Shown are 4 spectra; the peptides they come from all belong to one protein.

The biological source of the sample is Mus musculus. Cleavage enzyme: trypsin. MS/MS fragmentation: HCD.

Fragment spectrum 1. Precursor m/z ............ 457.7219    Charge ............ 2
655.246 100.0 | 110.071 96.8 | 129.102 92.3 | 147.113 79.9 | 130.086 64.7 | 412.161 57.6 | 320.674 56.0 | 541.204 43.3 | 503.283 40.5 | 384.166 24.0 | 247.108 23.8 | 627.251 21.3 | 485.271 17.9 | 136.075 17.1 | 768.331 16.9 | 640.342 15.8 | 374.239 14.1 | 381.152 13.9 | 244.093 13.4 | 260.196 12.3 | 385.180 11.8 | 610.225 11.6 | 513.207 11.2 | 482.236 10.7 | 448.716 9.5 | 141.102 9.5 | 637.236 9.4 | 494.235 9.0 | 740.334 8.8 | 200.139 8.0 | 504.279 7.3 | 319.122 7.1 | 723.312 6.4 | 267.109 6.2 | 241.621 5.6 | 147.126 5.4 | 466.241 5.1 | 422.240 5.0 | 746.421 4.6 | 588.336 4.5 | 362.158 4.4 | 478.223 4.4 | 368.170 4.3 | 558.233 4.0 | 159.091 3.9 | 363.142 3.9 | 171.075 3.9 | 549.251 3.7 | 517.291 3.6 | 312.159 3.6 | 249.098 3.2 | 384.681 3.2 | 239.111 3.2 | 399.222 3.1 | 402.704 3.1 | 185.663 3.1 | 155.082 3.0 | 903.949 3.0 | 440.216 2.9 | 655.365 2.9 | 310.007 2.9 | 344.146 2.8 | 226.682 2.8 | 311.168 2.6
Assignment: (pyro)-QYHENIK
Conf.: very strong
Also possible: nothing close
Fragment ions: 110.071 imm(H), 129.102 y1-H2O, 130.086 y1-NH3, 136.075 imm(Y), 147.113 y1, 244.093 internal EN, 247.108 a2, 249.098 internal HE-H2O, 260.196 y2, 267.109 internal HE, 312.159 y5-NH3(2+), 319.122 b5-H2O(2+), 320.674 y5(2+), 363.142 internal HEN-H2O, 374.239 y3, 381.152 internal HEN, 384.166 a3, 412.161 b3, 448.716 p-H2O(2+), 485.271 y4-H2O, 494.235 internal HENI, 503.283 y4, 513.207 a4, 541.204 b4, 627.251 a5, 637.236 b5-H2O, 640.342 y5, 655.246 b5, 740.334 a6, 768.331 b6

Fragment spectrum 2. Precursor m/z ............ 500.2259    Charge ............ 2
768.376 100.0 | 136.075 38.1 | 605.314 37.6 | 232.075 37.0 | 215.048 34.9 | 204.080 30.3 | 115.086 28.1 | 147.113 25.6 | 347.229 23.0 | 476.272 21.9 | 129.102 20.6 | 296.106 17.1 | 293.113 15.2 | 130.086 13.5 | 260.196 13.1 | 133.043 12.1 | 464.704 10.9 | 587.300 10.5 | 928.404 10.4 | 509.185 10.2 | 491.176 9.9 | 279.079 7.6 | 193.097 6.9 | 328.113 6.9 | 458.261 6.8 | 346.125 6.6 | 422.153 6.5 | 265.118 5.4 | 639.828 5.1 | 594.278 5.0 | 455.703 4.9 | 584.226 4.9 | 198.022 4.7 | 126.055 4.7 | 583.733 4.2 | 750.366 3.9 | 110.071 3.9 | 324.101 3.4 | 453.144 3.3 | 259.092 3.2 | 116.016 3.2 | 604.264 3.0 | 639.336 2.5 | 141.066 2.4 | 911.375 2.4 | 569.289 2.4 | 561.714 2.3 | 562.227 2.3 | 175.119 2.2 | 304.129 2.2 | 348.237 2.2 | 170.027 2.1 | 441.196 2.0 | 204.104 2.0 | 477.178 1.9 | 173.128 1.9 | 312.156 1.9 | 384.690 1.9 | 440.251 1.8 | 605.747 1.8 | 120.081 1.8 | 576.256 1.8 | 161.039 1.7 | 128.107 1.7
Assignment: AC(cam)YEESLK
Conf.: very strong
Also possible: nothing close
Fragment ions: 129.102 y1-H2O, 130.086 y1-NH3, 133.043 imm(C(cam)), 136.075 imm(Y), 147.113 y1, 204.080 a2, 232.075 b2, 259.092 internal EE, 260.196 y2, 265.118 internal YE-CO, 293.113 internal YE, 296.106 internal C(cam)Y-CO, 324.101 internal C(cam)Y, 328.113 internal EES-H2O, 346.125 internal EES, 347.229 y3, 384.690 y6(2+), 422.153 internal YEE, 453.144 internal C(cam)YE, 455.703 y7-H2O(2+), 458.261 y4-H2O, 464.704 y7(2+), 476.272 y4, 509.185 internal YEES, 587.300 y5-H2O, 605.314 y5, 750.366 y6-H2O, 768.376 y6, 911.375 y7-NH3, 928.404 y7

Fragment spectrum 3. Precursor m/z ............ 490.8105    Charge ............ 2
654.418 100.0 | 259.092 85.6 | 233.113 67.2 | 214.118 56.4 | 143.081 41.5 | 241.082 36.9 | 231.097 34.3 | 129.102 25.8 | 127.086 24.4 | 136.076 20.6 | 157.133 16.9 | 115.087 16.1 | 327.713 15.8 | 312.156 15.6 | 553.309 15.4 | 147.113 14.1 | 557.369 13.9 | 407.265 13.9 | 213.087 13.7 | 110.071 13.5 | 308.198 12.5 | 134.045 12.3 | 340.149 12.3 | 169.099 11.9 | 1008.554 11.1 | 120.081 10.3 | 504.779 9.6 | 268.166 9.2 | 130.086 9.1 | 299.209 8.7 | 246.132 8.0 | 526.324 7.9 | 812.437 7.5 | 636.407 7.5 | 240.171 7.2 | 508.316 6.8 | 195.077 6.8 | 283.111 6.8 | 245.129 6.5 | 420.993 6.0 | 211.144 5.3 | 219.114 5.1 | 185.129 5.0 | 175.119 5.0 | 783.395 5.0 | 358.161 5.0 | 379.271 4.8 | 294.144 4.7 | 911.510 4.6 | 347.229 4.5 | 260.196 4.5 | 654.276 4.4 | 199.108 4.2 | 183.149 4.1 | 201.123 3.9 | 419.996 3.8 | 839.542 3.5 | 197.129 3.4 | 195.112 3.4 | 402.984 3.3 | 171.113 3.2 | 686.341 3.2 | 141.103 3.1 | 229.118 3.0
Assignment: AAAIPPIVTK
Conf.: very strong
Also possible: nothing close
Fragment ions: 115.087 a2, 129.102 y1-H2O, 130.086 y1-NH3, 143.081 b2, 147.113 y1, 214.118 b3, 308.198 internal IPP, 327.713 y6(2+), 347.229 y3, 407.265 internal PPIV, 508.316 internal PPIVT, 557.369 y5, 636.407 y6-H2O, 654.418 y6

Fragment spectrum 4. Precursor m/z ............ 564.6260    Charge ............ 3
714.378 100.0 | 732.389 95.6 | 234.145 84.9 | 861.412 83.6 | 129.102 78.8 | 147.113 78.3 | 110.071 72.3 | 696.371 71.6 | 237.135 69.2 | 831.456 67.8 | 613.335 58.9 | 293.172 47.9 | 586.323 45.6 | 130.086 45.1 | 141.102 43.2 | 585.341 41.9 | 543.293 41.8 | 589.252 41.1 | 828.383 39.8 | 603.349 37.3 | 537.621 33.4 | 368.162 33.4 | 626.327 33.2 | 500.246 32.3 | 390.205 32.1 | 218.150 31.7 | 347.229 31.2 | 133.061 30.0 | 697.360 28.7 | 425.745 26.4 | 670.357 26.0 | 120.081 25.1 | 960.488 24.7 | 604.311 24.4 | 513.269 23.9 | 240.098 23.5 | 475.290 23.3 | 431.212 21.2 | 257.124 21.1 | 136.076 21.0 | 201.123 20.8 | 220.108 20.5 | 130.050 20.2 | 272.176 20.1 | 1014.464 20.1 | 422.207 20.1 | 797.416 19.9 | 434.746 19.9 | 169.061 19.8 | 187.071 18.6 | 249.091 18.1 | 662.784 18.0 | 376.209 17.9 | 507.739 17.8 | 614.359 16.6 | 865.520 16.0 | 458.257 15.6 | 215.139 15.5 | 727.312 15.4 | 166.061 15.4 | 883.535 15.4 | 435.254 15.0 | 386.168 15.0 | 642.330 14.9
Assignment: VDREITM(ox)VEQQISK
Conf.: very strong
Also possible: nothing close
Fragment ions: 129.102 y1-H2O, 130.086 y1-NH3, 147.113 y1, 201.123 internal IS, 215.139 internal IT, 234.145 y2, 249.091 internal TM(ox), 257.124 internal QQ, 293.172 y5-H2O(2+), 347.229 y3, 386.168 internal EQQ, 422.207 b7-H2O(2+), 431.212 b7(2+), 458.257 y4-NH3, 475.290 y4, 500.246 b4, 543.293 p-CH4SO(3+), 585.341 y5-H2O, 586.323 y5-NH3, 603.349 y5, 613.335 b5, 696.371 b6-H2O, 697.360 b6-NH3, 714.378 b6, 732.389 y6, 797.416 b7-CH4SO, 831.456 y7, 861.412 b7, 960.488 b8

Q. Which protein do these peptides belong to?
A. Nuclear receptor corepressor 2 (Ncor2, Q9WU42).